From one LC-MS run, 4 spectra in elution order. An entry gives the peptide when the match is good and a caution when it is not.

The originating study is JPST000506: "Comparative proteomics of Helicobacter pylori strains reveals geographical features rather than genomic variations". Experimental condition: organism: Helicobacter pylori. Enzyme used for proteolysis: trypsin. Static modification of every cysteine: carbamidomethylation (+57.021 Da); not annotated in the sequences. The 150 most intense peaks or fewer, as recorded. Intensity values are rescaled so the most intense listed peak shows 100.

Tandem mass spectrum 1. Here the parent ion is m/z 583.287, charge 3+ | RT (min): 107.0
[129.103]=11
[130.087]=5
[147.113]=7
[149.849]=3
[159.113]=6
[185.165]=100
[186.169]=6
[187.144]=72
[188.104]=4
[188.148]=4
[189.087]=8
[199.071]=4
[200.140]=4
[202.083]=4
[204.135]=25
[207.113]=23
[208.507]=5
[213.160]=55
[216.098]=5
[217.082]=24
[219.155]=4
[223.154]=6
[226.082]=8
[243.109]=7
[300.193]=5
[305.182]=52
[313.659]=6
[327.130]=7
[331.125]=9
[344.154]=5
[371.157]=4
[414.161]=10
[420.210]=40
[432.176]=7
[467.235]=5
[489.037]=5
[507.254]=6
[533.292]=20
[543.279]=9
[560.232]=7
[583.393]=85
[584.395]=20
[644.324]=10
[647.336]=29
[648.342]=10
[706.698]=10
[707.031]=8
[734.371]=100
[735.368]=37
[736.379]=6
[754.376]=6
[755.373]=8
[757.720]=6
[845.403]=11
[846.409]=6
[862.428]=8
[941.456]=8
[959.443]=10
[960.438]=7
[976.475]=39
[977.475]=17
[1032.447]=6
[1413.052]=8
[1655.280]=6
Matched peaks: 734.371 y7, 185.165 a2, 213.160 b2, 305.182 y3, 420.210 y4, 976.475 y9, 735.368 y7 isotope, 647.336 y6, 204.135 y2, 217.082 int SE, 533.292 y5, 977.475 y9 isotope, 129.103 y1-H2O, 845.403 y8-NH3, 644.324 b6, 648.342 y6 isotope, 959.443 y9-NH3, 331.125 int SEN, 543.279 b5, 862.428 y8, 189.087 int SE-CO, 243.109 int QN, 432.176 int SENT, 960.438 y9-NH3 isotope, 147.113 y1, 754.376 b7-H2O, 186.169 a2 isotope, 846.409 y8-NH3 isotope, 130.087 y1-NH3, 344.154 int NTQ, 216.098 int NT, 300.193 b3, 202.083 int SN, 188.104 int NT-CO, 199.071 int SE-H2O
Suggested sequence: IVSENTQNQSNLDTGK
How sure: highly likely
Alternatives: none close
Mods: none | Residues the ladder does not order: I1-V2, E4-N5

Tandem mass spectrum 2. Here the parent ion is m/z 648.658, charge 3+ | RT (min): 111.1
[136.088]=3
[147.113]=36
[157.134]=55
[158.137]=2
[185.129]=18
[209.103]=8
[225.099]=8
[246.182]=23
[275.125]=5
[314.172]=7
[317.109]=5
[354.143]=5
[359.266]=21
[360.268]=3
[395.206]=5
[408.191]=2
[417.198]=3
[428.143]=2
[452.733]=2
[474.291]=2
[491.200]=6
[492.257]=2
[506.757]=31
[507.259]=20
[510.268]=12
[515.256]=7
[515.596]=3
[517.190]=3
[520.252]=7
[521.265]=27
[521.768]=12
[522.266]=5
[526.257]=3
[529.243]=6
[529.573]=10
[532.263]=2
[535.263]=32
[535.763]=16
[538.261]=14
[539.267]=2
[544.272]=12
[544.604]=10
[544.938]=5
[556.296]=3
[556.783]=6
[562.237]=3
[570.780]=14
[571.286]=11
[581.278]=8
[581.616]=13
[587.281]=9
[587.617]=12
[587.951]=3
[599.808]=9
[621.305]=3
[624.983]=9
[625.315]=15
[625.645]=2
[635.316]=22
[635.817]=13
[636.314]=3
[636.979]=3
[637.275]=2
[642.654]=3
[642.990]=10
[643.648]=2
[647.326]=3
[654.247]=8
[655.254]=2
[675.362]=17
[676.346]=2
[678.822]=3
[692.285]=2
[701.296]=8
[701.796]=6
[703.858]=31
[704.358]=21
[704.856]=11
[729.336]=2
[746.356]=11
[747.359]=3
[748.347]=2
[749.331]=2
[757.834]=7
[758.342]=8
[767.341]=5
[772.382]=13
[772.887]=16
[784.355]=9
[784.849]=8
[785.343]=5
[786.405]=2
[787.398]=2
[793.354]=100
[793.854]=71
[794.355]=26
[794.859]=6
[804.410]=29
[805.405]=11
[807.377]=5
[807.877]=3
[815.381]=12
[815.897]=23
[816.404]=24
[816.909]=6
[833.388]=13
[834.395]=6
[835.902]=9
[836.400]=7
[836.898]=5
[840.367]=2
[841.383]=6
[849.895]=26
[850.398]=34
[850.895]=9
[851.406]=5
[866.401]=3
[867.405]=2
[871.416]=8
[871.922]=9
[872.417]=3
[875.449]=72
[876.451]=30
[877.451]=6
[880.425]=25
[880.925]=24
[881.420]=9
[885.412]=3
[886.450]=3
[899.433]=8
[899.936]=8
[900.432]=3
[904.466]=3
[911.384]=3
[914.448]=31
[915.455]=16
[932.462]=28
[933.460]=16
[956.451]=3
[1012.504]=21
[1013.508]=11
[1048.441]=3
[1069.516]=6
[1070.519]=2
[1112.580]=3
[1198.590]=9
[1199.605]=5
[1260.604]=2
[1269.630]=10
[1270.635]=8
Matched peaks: -
Suggested sequence: no peptide assigned

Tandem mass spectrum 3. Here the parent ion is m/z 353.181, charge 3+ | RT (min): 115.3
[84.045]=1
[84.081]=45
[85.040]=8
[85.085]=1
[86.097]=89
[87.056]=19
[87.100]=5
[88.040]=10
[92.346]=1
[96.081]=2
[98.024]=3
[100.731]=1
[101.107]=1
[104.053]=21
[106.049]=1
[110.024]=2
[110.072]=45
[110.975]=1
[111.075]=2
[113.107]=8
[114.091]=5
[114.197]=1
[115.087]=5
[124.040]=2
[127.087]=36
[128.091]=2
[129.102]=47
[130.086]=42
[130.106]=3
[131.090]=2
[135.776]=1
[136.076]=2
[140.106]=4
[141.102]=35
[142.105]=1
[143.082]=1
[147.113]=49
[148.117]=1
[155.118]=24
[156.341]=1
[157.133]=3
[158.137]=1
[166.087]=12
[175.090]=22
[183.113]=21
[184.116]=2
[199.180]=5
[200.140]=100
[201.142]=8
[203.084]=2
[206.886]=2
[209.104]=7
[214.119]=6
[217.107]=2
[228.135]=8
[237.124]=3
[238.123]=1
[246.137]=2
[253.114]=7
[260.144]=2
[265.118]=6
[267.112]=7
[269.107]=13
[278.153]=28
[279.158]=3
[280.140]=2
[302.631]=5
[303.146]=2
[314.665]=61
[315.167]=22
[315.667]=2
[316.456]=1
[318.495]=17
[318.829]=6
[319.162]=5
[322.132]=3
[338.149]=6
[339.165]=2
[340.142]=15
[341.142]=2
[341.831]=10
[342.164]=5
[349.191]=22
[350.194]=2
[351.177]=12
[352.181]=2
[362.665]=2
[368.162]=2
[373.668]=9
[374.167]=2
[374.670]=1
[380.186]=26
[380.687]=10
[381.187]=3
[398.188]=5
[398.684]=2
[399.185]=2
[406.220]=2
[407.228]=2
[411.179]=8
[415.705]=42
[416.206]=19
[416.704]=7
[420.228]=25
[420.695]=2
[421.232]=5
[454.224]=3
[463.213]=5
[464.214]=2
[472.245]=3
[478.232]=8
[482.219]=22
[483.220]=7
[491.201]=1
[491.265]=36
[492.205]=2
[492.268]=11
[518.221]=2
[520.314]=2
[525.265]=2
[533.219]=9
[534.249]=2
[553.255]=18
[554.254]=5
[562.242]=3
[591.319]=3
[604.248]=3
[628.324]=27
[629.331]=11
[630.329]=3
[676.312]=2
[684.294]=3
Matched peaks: 200.140 a2, 86.097 Imm-L/I, 314.665 y6(2+), 147.113 y1, 129.102 y1-H2O, 110.072 Imm-H, 84.081 Imm-K-NH3, 415.705 y8(2+), 130.086 y1-NH3, 491.265 y5, 278.153 y2, 628.324 y6, 380.186 y7(2+), 420.228 y4, 315.167 y9(3+), 349.191 y3, 175.090 int AM-CO, 104.053 Imm-M, 416.206 y8(2+) isotope, 87.056 a1, 340.142 int AMH, 269.107 int MH, 351.177 int HAAA, 629.331 y6 isotope, 492.268 y5 isotope, 380.687 y7(2+) isotope, 411.179 int AMHA, 201.142 a2 isotope, 228.135 b2, 209.104 int HA, 416.704 y8(2+) 2nd isotope, 214.119 int AAA, 87.100 Imm-L/I isotope, 115.087 int AA-CO, 421.232 y4 isotope, 279.158 y2 isotope, 472.245 y9(2+), 630.329 y6 2nd isotope, 381.187 y7(2+) 2nd isotope, 130.106 y1-H2O isotope, 131.090 y1-NH3 isotope, 350.194 y3 isotope, 260.144 y2-H2O, 246.137 y5(2+), 352.181 int HAAA isotope, 280.140 int HAA, 111.075 Imm-H isotope, 203.084 int AM, 341.142 int AMH isotope, 148.117 y1 isotope, 143.082 int AA, 101.107 Imm-K, 85.085 Imm-K-NH3 isotope
Suggested sequence: NIAMHAAAMK
How sure: almost certain
Alternatives: none close
Mods: none | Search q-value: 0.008 | Species: Helicobacter pylori | Residues the ladder does not order: none

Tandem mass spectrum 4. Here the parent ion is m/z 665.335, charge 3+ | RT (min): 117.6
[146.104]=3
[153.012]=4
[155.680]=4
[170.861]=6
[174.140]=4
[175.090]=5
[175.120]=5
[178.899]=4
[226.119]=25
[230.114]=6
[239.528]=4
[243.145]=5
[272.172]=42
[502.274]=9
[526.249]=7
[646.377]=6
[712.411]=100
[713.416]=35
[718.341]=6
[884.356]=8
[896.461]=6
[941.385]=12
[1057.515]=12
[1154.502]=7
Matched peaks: 712.411 y7, 713.416 y7 isotope, 941.385 b9, 502.274 y5, 884.356 b8, 526.249 b5, 1154.502 b11, 896.461 y17(2+), 175.120 y1, 243.145 int NK, 175.090 a2
Suggested sequence: MASHVNEDGVNKPIQAGAR
How sure: highly likely
Alternatives: none close
Mods: none | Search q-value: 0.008 | Residues the ladder does not order: M1-A2, S3-V5, N6-D8, V10-N11, P13-I14, Q15-A18